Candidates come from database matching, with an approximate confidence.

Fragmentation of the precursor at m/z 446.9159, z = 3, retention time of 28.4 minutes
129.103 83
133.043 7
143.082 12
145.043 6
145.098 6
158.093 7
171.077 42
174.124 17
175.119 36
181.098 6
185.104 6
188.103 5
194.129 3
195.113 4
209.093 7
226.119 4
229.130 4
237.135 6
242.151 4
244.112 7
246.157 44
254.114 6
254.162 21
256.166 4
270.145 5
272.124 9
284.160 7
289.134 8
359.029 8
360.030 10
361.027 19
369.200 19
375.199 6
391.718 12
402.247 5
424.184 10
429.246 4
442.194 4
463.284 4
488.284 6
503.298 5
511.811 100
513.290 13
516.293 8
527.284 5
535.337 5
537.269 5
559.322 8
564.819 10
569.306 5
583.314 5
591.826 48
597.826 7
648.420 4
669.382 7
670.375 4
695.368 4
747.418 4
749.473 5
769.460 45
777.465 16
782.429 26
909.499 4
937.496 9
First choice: (cam)-VC(cam)PRPLALEAR [fairly high]
Mods: carbamidomethylation on the N-terminus and carbamidomethylation on C2 | Chemical formula: C57H99N19O16S | Calculated mass: 1337.7238 Da | Precursor mass error: +1.6 ppm | Explained intensity: 54% | Bond coverage: 9 of 10 | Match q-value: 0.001 | Protein match: Cartilage intermediate layer protein 2 (CILP2, Q8IUL8) | Position in protein: 89-99 | Observed mass: 1337.726 Da | Order taken from the database: P5-L6
Labelled peaks:
129.103 83 a(1)
133.043 7 imm. C(cam)
143.082 12 ?
145.043 6 ?
145.098 6 ?
158.093 7 y(1)-NH3
171.077 42 ?
174.124 17 ?
175.119 36 y(1)
181.098 6 ?
185.104 6 ?
188.103 5 y(3)^2
194.129 3 ?
195.113 4 ?
209.093 7 ?
226.119 4 ?
229.130 4 y(2)-NH3
237.135 6 ?
242.151 4 ?
244.112 7 ?
246.157 44 y(2)
254.114 6 ?
254.162 21 int PR
256.166 4 ?
270.145 5 ?
272.124 9 ?
284.160 7 ?
289.134 8 a(2)
359.029 8 ?
360.030 10 ?
361.027 19 ?
369.200 19 ?
375.199 6 y(3)
391.718 12 ?
402.247 5 ?
424.184 10 ?
429.246 4 ?
442.194 4 ?
463.284 4 y(8)^2
488.284 6 y(4)
503.298 5 y(9)-NH3^2
511.811 100 y(9)^2
513.290 13 ?
516.293 8 ?
527.284 5 ?
535.337 5 int PRPLA
537.269 5 ?
559.322 8 y(5)
564.819 10 ?
569.306 5 ?
583.314 5 y(10)-NH3^2
591.826 48 y(10)^2
597.826 7 ?
648.420 4 int PRPLAL
669.382 7 ?
670.375 4 ?
695.368 4 ?
747.418 4 ?
749.473 5 ?
769.460 45 y(7)
777.465 16 ?
782.429 26 ?
909.499 4 ?
937.496 9 ?

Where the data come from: The sample was prepared from Homo sapiens. Recorded for this sample: material: nucleus pulposus; clinical group: adolescent idiopathic scoliosis (young, non-degenerated); treatment: ex vivo explant culture with heavy arginine and lysine in hypoxia (1% oxygen); time: 7 days; medium: arginine- and lysine-free alpha-MEM with 10% dialysed FBS, Arg6 and Lys4. Protease: trypsin. For these measurements the instrument was Orbitrap Fusion Lumos and fragmentation was done by HCD.